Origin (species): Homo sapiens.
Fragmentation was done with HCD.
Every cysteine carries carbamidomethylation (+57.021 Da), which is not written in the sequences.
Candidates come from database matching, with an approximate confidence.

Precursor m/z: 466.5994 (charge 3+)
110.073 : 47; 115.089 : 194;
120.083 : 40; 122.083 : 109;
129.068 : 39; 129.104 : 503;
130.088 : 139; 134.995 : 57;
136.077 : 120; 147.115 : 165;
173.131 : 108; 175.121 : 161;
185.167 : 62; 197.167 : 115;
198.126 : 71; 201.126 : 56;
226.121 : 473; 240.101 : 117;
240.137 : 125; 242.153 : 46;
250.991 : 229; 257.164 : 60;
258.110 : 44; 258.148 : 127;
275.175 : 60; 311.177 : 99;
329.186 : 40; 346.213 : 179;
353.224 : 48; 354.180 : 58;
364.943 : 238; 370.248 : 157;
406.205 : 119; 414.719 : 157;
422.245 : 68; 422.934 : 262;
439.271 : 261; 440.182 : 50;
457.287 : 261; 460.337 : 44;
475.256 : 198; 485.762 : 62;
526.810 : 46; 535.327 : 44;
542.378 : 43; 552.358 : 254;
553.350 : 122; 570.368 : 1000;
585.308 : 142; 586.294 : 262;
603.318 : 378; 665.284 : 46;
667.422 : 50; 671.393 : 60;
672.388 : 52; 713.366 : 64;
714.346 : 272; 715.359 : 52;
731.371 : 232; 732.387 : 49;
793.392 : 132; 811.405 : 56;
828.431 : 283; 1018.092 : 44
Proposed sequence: KQLSLPQQEAQK (prob. 0.99)
Modified residues: none; Calculated monoisotopic mass: 1396.7674 Da; Precursor error: +6.4 ppm; Share of listed intensity explained: 71%; From protein: AP-2 complex subunit alpha-1 (AP2A1, O95782); Protein's organism: Homo sapiens; Neutral mass: 1396.776 Da
Annotated peaks:
mz,ion
129.104,y1-H2O
130.088,y1-NH3
147.115,y1
173.131,internal LS-CO
198.126,internal PQ-CO
201.126,internal LS
226.121,internal PQ
240.101,internal QE-H2O
240.137,b2-NH3
242.153,internal QL
257.164,b2
258.110,internal QE
258.148,y2-NH3
275.175,y2
329.186,y3-NH3
346.213,y3
353.224,b3-NH3
354.180,internal PQQ
370.248,b3
406.205,y7-NH3 2+
414.719,y7 2+
439.271,b4-H2O
457.287,b4
475.256,y4
552.358,b5-H2O
570.368,b5
585.308,y5-H2O
586.294,y5-NH3
603.318,y5
667.422,b6
713.366,y6-H2O
714.346,y6-NH3
731.371,y6
811.405,y7-NH3
828.431,y7